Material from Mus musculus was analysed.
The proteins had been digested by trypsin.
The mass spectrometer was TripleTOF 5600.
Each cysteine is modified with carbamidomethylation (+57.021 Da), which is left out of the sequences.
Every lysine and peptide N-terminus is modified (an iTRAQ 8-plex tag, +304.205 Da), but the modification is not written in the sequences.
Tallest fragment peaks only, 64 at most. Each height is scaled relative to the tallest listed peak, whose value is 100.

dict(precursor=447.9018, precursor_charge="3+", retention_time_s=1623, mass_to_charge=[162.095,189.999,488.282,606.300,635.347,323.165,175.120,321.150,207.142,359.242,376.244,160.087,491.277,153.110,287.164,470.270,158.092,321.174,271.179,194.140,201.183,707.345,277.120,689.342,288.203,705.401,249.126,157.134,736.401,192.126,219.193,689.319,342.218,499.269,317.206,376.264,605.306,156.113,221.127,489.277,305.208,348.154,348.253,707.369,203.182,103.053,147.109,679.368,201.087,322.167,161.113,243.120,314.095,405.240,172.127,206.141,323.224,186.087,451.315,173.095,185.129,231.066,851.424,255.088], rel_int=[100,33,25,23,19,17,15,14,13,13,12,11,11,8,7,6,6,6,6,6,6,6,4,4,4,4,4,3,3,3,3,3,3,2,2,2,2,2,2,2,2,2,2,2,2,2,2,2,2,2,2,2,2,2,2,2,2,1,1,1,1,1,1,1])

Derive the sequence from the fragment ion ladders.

Charge 3+ and m/z 447.9018 put the neutral mass of the precursor at 1340.684 Da.

y series, read from the C-terminus, starting from water plus a proton (19.018):
y1 175.120: +156.102 = R
y2 288.203: +113.083 = L/I
y3 359.242: +71.039 = A
y4 488.282: +129.040 = E
y5 635.347: +147.065 = F
y6 736.401: +101.054 = T
y7 851.424: +115.023 = D
Whole peptide (MH+) minus the last y ion: 490.27 = a gap consistent with W, or A + D, or E + G, after taking off the terminal +304.21

b-ion series, N-terminus onward, starting at 1.007 (a proton):
b1 376.244: +375.237 = A with the terminal +304.21
b2 491.277: +115.033 = D
b3 606.300: +115.023 = D
b4 707.345: +101.045 = T

Answer: the peptide is ADDTFEALR, with calculated mass 1340.688 Da. Caveat: nothing in these steps tells L from I.

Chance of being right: 99%
Fragment assignments: 158.092 [y(1)-NH3], 175.120 [y(1)], 271.179 [y(2)-NH3], 288.203 [y(2)], 342.218 [y(3)-NH3], 348.154 [FEA internal], 348.253 [a(1)], 359.242 [y(3)], 376.244 [b(1)], 470.270 [y(4)-H2O], 488.282 [y(4)], 491.277 [b(2)], 606.300 [b(3)], 635.347 [y(5)], 689.342 [b(4)-H2O], 707.345 [b(4)], 736.401 [y(6)], 851.424 [y(7)]